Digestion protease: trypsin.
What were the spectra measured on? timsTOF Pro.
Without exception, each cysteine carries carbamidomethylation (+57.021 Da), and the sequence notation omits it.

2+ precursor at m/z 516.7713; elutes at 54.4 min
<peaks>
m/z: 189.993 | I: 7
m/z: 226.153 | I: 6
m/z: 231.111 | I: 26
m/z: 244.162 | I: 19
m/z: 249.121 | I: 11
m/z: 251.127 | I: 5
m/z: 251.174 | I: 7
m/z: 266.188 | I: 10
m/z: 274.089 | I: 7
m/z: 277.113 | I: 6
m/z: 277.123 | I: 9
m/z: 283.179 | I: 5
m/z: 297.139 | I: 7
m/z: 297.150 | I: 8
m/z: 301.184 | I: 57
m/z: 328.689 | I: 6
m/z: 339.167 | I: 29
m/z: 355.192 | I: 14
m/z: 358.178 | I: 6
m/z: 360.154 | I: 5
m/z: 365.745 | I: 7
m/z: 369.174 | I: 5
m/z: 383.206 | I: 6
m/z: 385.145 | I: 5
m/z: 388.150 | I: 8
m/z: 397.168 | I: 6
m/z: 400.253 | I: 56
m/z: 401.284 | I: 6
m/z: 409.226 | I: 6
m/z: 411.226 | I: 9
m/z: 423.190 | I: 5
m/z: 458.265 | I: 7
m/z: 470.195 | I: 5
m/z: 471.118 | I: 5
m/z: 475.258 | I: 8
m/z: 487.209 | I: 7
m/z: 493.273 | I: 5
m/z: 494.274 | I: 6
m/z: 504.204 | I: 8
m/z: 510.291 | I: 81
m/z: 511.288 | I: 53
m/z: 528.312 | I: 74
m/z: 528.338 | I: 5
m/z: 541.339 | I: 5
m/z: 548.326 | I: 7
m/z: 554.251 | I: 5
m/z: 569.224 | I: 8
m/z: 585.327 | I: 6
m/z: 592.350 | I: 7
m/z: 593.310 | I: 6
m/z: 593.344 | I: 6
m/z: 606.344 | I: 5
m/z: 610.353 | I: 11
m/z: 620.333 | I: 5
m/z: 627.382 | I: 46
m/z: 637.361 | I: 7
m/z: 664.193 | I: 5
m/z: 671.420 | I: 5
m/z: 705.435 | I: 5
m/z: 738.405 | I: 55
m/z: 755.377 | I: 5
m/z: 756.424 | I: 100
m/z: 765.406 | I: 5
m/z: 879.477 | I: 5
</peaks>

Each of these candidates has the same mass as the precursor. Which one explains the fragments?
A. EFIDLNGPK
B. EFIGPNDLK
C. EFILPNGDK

Choice A, EFIDLNGPK.

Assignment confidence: 0.95
Fragment matches:
226.153: y2-18
244.162: y2
249.121: a2
277.123: b2
301.184: y3
511.288: y5-17
528.312: y5
738.405: y7-18
756.424: y7